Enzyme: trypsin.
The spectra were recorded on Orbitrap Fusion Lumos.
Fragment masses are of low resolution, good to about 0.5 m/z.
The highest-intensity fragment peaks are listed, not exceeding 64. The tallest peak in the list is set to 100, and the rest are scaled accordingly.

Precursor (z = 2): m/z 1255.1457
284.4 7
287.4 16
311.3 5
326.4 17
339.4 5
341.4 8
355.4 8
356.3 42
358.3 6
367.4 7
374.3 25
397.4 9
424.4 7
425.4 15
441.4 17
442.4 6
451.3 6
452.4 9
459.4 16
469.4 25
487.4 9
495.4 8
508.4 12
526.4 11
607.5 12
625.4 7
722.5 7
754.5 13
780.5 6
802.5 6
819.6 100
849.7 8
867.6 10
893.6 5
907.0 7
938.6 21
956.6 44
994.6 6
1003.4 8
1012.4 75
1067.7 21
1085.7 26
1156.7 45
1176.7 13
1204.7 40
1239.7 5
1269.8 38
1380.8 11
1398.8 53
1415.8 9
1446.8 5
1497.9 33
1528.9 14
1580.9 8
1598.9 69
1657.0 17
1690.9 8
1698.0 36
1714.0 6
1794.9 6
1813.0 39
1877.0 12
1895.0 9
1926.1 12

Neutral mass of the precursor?
It is 2508.277 Da, since (m/z − 1.00728) × 2 gives that value.

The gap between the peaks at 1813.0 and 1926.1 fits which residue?
The two peaks differ by 113.1; this matches leucine or isoleucine (L/I), residue mass 113.1.

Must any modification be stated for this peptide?
Nope.

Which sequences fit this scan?
TGQSIPIDVTVELAEHPNIQGYK
Match confidence: secure, 99%

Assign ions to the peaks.
b3 287.4
b4-H2O 356.3
y3 367.4
b4 374.3
a5 459.4
b5-H2O 469.4
b5 487.4
y4 495.4
y6 722.5
y7-NH3 802.5
y7 819.6
y15²⁺ 849.7
b9-H2O 893.6
y16²⁺ 907.0
y8-H2O 938.6
y8 956.6
b10-H2O 994.6
y18²⁺ 1012.4
y9-H2O 1067.7
y9 1085.7
y10 1156.7
y22²⁺ 1204.7
y11 1269.8
y12-H2O 1380.8
y12 1398.8
y13 1497.9
y14-H2O 1580.9
y14 1598.9
b16 1690.9
y15 1698.0
y16-H2O 1794.9
y16 1813.0
y17 1926.1

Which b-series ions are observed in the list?
b3, b4, b5 and b16.

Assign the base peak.
You are looking at y7 at m/z 819.6, which corresponds to the last 7 residues (PNIQGYK), charge 1+.

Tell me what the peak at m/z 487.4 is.
The signal at m/z 487.4 is annotated b5: the first 5 residues (TGQSI), charge 1+.